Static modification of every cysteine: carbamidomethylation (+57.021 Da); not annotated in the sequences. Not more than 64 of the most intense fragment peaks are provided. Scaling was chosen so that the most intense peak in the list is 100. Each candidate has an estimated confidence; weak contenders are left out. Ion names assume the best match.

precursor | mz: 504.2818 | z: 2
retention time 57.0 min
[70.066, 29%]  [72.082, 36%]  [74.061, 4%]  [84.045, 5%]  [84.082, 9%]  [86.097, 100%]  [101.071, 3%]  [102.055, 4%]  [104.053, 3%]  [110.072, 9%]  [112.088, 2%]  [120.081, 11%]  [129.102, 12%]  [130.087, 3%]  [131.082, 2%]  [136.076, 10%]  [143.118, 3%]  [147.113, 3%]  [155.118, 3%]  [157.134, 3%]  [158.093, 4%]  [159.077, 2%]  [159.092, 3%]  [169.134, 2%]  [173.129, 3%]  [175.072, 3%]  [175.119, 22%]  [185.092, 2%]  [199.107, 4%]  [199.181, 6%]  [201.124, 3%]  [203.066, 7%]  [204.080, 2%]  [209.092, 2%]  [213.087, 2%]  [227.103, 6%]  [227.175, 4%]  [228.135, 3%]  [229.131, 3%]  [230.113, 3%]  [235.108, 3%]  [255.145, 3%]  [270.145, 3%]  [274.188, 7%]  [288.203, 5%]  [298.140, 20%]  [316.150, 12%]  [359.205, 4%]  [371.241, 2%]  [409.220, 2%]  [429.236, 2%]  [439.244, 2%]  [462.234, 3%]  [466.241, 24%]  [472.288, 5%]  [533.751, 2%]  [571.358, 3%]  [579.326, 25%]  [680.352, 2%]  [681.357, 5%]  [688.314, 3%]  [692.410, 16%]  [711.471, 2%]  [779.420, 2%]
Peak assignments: 175.119 [y1] | 409.220 [y3] | 466.241 [y4] | 579.326 [y5] | 692.410 [y6] | 203.066 [b2] | 316.150 [b3] | 429.236 [b4] | 158.093 [y1-NH3] | 229.131 [y2-NH3] | 298.140 [b3-H2O] | 175.072 [a2] | 173.129 [internal SL-CO] | 199.181 [internal LL-CO] | 201.124 [internal SL] | 227.175 [internal LL] | 235.108 [internal YA] | 86.097 [immonium L/I] | 112.088 [immonium R-NH3] | 136.076 [immonium Y]
Peptide: DSLLLGYAR (very high)
Monoisotopic mass: 1006.5447 Da
Precursor error: +4.3 ppm
Intensity explained: 54%
Bond coverage: 6 of 8
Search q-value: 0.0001
Protein match: Tetratricopeptide repeat protein (MXAN_4561, Q1D3P4)
Residues the ladder does not order: D1-S2, Y7-A8

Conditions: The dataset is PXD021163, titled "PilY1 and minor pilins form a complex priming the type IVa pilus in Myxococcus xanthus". In terms of species, the sample is from Myxococcus xanthus DK 1622. Experimental condition: strain: DK1622 derivative. Digestion: trypsin. Recorded on Q Exactive.